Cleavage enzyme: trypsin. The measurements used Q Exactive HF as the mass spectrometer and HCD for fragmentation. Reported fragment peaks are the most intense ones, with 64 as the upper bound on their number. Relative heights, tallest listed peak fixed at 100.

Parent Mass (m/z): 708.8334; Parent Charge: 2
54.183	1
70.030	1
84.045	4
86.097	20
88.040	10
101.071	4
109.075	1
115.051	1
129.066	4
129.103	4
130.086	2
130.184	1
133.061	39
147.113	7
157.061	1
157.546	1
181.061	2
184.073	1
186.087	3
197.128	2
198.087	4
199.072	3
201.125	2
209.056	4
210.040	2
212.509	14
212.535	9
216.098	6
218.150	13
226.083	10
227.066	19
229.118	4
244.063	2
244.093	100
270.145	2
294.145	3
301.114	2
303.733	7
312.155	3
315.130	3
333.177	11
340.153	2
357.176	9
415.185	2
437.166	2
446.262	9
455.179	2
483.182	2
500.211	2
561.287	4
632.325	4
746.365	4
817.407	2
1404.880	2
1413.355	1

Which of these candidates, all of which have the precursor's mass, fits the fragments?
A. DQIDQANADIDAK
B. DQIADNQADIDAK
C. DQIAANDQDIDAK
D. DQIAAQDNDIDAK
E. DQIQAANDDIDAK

DQIDQANADIDAK, choice A.

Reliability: confident
Annotation: 84.045 (immonium Q-NH3); 86.097 (immonium L/I); 88.040 (a1); 101.071 (immonium Q); 129.103 (y1-H2O); 130.086 (y1-NH3); 147.113 (y1); 186.087 (int(AN)); 201.125 (y2-NH3); 216.098 (a2); 218.150 (y2); 226.083 (b2-H2O); 227.066 (b2-NH3); 229.118 (int(ID)); 244.093 (b2); 301.114 (int(NAD)); 315.130 (int(DQA)); 333.177 (y3); 340.153 (b3-NH3); 357.176 (b3); 415.185 (int(ADID)); 446.262 (y4); 455.179 (b4-NH3); 561.287 (y5); 632.325 (y6); 746.365 (y7); 817.407 (y8)